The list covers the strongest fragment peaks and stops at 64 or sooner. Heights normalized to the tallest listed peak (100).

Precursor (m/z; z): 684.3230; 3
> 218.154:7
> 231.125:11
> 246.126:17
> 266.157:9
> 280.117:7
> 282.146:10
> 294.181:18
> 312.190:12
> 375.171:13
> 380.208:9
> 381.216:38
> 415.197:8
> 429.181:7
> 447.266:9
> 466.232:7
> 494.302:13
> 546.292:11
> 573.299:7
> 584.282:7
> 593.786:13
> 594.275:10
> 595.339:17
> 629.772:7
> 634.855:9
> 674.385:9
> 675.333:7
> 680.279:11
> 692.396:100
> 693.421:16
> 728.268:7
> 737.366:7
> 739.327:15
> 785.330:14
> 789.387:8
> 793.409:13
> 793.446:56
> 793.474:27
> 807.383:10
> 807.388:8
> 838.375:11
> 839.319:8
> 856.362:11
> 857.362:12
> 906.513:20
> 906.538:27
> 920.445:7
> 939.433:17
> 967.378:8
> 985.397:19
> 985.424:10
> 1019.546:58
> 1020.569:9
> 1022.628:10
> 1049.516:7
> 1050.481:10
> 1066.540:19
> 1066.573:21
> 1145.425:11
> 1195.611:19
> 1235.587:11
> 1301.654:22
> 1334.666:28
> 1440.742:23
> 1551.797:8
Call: KHNNC[Carbamidomethyl]MAEC[Carbamidomethyl]LTPTIYAK
Assignment confidence: near certain
Mods: carbamidomethylation on C5 and carbamidomethylation on C9
Elemental formula: C86H139N25O27S3
Mass error: +1.8 ppm
Backbone bonds with an ion: 12 of 16
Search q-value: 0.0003
Protein: Creatine kinase S-type, mitochondrial (Ckmt2, Q6P8J7)
Organism: Mus musculus
Measured neutral mass: 2049.947 Da
Order not shown by the fragments: K1-H2, N4-M6, A16-K17
Marked peaks:
218.154: y2
266.157: b2
375.171: internal-C[Carbamidomethyl]LT
380.208: b3
381.216: y3
494.302: y4
546.292: internal-PTIYA
595.339: y5
629.772: b10(2+)
674.385: y6-H2O
680.279: b11(2+)
692.396: y6
785.330: b6
793.446: y7
839.319: b7-NH3
856.362: b7
857.362: b7+i
906.538: y8
967.378: b8-H2O
985.397: b8
1049.516: y9-NH3
1066.573: y9
1145.425: b9
1195.611: y10

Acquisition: Sample from Mus musculus. The sample: run type: fraction series; material: cardiac mitochondria; extract: SDS-PAGE in-gel tryptic digest. The digesting enzyme was trypsin. Mass spectrometer: TripleTOF 5600.